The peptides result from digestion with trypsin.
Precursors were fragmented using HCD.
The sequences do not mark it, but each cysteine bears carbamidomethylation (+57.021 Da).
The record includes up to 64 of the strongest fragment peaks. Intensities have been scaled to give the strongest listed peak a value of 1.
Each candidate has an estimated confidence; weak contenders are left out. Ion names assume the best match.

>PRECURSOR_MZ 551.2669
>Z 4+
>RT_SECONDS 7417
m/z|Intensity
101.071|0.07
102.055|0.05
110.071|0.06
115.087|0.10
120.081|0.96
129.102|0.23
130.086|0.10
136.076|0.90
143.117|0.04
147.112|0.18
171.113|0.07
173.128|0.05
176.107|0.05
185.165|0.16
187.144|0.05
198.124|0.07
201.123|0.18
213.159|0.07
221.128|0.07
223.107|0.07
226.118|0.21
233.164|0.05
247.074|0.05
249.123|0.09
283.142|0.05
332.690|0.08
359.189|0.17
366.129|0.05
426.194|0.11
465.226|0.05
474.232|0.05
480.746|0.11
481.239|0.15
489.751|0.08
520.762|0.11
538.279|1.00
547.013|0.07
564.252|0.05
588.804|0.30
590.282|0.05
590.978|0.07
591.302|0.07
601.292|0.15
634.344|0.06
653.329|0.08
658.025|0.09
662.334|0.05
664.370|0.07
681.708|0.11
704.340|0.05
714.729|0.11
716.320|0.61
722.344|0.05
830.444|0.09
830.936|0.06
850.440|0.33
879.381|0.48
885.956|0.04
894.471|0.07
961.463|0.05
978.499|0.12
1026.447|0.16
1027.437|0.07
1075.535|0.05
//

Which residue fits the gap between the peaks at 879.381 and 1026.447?
They sit 147.066 apart, and that matches phenylalanine (F) (residue mass 147.068).

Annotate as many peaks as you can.
147.112 (y1), 664.370 (y5), 332.690 (y5++), 850.440 (y7), 978.499 (y8), 489.751 (y8++), 538.279 (y9++), 359.189 (y9+++), 588.804 (y10++), 662.334 (y11++), 601.292 (b5), 716.320 (b6), 879.381 (b7), 1026.447 (b8), 564.252 (b9++), 129.102 (y1-H2O), 130.086 (y1-NH3), 961.463 (y8-NH3), 480.746 (y8-H2O++), 481.239 (y8-NH3++), 653.329 (y11-H2O++), 249.123 (b4-NH3++), 201.123 (a2), 547.013 (precursor-NH3++++), 198.124 (internal PQ-CO), 226.118 (internal PQ), 366.129 (internal SDY), 474.232 (internal FTPQ), 101.071 (imm. Q), 102.055 (imm. E), 120.081 (imm. F), 136.076 (imm. Y)

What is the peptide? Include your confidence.
DIRESDYFTPQGEFRVDK (prob. 99%)

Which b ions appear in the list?
b5, b6, b7, b8 and b9.